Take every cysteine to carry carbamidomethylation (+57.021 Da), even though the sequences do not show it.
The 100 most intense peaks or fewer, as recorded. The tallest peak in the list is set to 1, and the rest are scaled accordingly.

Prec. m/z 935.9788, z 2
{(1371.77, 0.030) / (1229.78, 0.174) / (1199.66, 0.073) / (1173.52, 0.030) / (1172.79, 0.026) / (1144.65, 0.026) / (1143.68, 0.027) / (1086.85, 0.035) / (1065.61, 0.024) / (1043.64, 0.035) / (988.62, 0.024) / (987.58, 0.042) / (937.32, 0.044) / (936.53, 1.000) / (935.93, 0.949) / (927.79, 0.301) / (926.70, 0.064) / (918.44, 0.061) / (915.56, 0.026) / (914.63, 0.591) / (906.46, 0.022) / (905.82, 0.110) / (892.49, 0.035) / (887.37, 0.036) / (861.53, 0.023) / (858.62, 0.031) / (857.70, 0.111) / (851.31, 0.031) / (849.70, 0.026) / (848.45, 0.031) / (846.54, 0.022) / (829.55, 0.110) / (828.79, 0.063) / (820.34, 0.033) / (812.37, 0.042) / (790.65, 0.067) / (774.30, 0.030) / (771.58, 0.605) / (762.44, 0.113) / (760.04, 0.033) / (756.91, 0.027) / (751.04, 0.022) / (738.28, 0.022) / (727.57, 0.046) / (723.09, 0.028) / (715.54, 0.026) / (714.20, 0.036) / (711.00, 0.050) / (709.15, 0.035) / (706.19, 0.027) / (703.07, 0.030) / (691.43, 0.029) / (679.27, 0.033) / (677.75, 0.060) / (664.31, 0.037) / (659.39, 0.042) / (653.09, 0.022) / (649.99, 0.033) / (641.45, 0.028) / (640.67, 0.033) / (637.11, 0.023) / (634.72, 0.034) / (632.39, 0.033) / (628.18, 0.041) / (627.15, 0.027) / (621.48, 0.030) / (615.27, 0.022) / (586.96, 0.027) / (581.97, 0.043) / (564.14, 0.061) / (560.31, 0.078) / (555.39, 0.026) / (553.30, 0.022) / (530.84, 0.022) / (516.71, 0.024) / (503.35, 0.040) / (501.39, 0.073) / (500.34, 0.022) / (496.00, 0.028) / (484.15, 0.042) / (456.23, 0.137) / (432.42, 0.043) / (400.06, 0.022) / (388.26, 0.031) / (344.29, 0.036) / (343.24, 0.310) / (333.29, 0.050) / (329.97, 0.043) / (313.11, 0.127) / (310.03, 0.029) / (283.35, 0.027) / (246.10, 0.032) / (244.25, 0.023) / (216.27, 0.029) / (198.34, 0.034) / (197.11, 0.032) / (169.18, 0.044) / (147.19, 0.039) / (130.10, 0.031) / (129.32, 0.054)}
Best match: [Carbamyl]-NGDPSKGETNTATVLPVK 0.90
PTMs: carbamylation on the N-terminus
Monoisotopic mass: 1869.9432 Da
Error: -0.1 ppm
Intensity explained: 24%
Bond coverage: 10 of 17
Measured neutral mass: 1869.943 Da
Residues the ladder does not order: G2-D3, P4-K6, E8-N10, A12-T13, P16-V17
Ions assigned: y1-18 = 129.32, y1 = 147.19, b2-18 = 197.11, b3-17 = 313.11, y3 = 343.24, y4 = 456.23, y5 = 555.39, y7 = 727.57, y15-18^2 = 762.44, y15^2 = 771.58, y8 = 828.79, y17^2 = 857.70, y11 = 1172.79, y12 = 1229.78

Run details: The biological source of the sample is Methylorubrum extorquens PA1. Experimental condition: strain: PA1; material: bacterial cells; setting: in planta (Arabidopsis thaliana phyllosphere). Digestion protease: trypsin. Fragmentation: HCD; instrument: Orbitrap Fusion. The fragment scans are low resolution (about ±0.5 m/z).